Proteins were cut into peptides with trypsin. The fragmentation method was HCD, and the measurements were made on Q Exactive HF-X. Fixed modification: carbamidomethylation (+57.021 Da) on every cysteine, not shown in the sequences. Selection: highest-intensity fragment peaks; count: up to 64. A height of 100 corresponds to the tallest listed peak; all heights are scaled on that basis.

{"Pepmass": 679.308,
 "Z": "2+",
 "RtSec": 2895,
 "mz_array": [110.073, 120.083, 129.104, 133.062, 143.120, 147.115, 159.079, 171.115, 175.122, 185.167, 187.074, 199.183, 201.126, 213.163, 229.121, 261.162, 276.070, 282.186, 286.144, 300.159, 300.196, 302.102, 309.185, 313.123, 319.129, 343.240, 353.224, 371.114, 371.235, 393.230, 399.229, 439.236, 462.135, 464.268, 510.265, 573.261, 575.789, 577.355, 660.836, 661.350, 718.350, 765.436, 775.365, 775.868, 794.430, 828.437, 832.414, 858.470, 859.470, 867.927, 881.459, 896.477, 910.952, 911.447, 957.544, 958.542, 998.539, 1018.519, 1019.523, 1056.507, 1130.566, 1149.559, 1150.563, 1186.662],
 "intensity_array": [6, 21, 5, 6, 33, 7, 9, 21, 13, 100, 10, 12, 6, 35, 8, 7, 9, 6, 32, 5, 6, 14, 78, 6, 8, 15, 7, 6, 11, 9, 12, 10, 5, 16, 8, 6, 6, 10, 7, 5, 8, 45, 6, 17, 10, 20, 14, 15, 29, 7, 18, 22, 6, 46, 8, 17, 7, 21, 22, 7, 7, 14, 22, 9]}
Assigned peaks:
y1 +R 175.122
y3 +AF 393.230
y4 +A 464.268
y5 +I 577.355
y7 +ST 765.436
y8 +M 896.477
y9 +C 1056.507
b2 +AD 187.074
b3 +D 302.102
b4 +C 462.135
a2 159.079
imm. F 120.083
Putative peptide: ADDCMSTIAAFR, 99%
Mods: only the fixed ones
Monoisotopic mass: 1356.5802 Da
Intensity explained: 18%
Bond coverage: 8 of 11
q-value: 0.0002
Taxon: Carnobacterium maltaromaticum
Neutral mass: 1356.601 Da
Probably co-isolated: LVSAIDDAVMHSGQAVYTR (3+), giving b2 213.163, b3 300.196, b4 371.235, y3 439.236, y7 794.430, y8 881.459, y9 1018.519, y10 1149.559